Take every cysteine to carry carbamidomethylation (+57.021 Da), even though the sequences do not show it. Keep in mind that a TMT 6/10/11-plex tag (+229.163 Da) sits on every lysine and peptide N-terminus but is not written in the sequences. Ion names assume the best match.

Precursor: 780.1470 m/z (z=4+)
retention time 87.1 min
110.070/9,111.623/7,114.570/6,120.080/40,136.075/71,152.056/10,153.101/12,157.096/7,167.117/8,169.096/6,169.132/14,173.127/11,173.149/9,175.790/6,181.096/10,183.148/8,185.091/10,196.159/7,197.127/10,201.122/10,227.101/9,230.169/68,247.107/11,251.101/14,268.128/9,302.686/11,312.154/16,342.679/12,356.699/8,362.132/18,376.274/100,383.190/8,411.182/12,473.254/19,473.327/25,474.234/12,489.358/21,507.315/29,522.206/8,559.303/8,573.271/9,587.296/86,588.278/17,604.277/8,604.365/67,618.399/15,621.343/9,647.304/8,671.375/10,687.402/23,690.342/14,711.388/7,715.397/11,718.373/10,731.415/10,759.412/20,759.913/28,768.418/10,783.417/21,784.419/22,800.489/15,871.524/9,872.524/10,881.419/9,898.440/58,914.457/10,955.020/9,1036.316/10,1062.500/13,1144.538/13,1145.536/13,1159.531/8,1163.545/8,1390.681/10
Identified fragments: 136.075 is Imm-Y, 157.096 is internal-PS-CO, 169.132 is internal-PV-CO, 173.127 is internal-TV-CO, 185.091 is internal-PS, 197.127 is internal-PV, 201.122 is internal-TV, 230.169 is cleaved tag, 302.686 is y3++, 312.154 is internal-PVD, 376.274 is y1+, 383.190 is internal-PPST, 473.254 is b2+, 507.315 is y2+, 559.303 is a3+, 587.296 is b3+, 604.365 is y3+, 647.304 is internal-PPSTTY, 687.402 is y4-H3PO4+, 759.412 is y12-H3PO4++, 759.913 is y12-H3PO4++ iso1, 783.417 is b5+, 784.419 is b5+ iso1, 800.489 is y5-H3PO4+, 871.524 is y6-H3PO4+, 881.419 is b6-NH3+, 898.440 is b6+, 1144.538 is b8-H2O+, 1145.536 is b8-NH3+
Assignment: NENPVDYTVQIPPSTTYAIT[Phospho]PMK
Posterior probability: 0.99
Close rivals: none found
Formula: C131[13C]8H220N29[15N]2O45PS; Calculated mass: 3116.5547 Da; Error: +1.3 ppm; Source protein: Interleukin enhancer-binding factor 3 (ILF3, Q12906); Protein positions: 349-371; Protein's organism: Homo sapiens; Residues whose order the peaks leave open: N1-E2, P4-V5, Y7-T20

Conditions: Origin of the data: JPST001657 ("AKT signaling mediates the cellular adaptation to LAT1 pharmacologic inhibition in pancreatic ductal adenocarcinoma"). Sample organism: Homo sapiens. Protease for the digest: trypsin. The instrument in this experiment was Q Exactive.